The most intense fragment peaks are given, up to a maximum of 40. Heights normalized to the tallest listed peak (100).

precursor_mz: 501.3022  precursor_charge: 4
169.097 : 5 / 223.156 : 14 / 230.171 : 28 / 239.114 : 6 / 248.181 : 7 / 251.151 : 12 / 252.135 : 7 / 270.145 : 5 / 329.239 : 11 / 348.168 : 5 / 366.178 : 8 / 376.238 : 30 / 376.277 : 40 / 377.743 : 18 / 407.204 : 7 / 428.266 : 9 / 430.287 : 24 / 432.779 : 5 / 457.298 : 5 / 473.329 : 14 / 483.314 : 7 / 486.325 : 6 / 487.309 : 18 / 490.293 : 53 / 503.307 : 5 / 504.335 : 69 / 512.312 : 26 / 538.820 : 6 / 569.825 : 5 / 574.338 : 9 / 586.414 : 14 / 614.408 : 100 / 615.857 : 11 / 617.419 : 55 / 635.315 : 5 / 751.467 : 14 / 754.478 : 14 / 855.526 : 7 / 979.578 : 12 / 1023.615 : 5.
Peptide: (tmt)-VTAIHIDPATHLQK(tmt)
Probability correct: 99%
Calculated monoisotopic mass: 2001.1777 Da | Error: +1.0 ppm | Explained intensity: 97% | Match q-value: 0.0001 | Observed mass: 2001.180 Da | Stretches of unproven order: A3-I4
Ion assignments: 376.28 = y1, 504.34 = y2, 617.42 = y3, 754.48 = y4, 377.74 = y4 2+, 855.53 = y5, 428.27 = y5 2+, 1023.62 = y7, 512.31 = y7 2+, 569.83 = y8 2+, 329.24 = b1, 430.29 = b2, 614.41 = b4, 751.47 = b5, 376.24 = b5 2+, 432.78 = b6 2+, 979.58 = b7, 490.29 = b7 2+, 538.82 = b8 2+, 574.34 = b9 2+, 486.33 = y2-H2O, 487.31 = y2-NH3, 503.31 = y7-H2O 2+, 483.31 = b3-H2O, 615.86 = b10-H2O 2+, 473.33 = a3, 586.41 = a4, 169.10 = int. PA, 223.16 = int. IH-CO, 239.11 = int. TH, 251.15 = int. IH, 252.14 = int. PAT-H2O, 270.15 = int. PAT, 366.18 = int. HID, 407.20 = int. PATH, 230.17 = whole tag

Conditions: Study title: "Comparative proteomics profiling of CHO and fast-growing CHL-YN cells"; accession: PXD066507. Sample origin: Cricetulus griseus. Recorded for this sample: tmt channels: CHO-K1-IgG cells, CHL-YN-IgG cells, lung tissue (triplicates); fraction: 24. The digest was prepared with trypsin. Measured on Orbitrap Fusion Lumos (HCD).